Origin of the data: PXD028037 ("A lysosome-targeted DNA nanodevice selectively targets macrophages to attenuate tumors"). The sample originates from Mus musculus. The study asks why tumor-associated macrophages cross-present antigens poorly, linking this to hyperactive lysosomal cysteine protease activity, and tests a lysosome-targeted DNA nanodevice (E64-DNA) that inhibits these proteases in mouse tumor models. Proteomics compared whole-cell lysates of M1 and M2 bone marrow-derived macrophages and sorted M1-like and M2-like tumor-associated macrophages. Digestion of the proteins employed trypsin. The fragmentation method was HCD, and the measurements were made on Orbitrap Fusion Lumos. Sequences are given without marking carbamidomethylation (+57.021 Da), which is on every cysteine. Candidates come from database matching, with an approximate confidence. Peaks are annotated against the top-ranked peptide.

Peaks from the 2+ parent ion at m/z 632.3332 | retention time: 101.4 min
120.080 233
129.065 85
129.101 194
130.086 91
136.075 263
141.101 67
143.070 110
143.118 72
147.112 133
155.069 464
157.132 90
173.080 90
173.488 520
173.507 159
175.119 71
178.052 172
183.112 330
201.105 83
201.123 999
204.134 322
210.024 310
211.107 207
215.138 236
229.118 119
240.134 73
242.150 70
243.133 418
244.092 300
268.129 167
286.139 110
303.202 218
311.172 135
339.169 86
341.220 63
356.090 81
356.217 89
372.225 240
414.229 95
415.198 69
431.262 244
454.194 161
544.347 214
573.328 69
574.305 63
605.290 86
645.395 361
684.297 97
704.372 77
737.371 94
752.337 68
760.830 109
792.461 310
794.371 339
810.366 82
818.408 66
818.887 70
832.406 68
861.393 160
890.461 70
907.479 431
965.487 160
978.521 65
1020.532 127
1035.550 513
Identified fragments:
immonium F 120.080
internal GA 129.065
y1-H2O 129.101
y1-NH3 130.086
y1 147.112
a2 201.123
y2 204.134
b2-H2O 211.107
internal TI 215.138
b2 229.118
internal IQ 242.150
internal GAD 244.092
b3-H2O 268.129
b3 286.139
y3 303.202
b4-H2O 339.169
internal IQV 341.220
y4-NH3 414.229
y4 431.262
b5-H2O 454.194
y5 544.347
y6 645.395
y7 792.461
y8-NH3 890.461
y8 907.479
y9 978.521
y10 1035.550
Best hit: EVGADFTIQVGK (prob. 0.99)
Elemental formula: C56H90N14O19; Monoisotopic mass: 1262.6507 Da; Matched intensity: 52%; Cleavages seen: 10 of 11; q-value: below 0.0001; Protein: Sorbitol dehydrogenase (Sord, Q64442); Protein's organism: Mus musculus; Observed mass: 1262.652 Da; Order taken from the database: E1-V2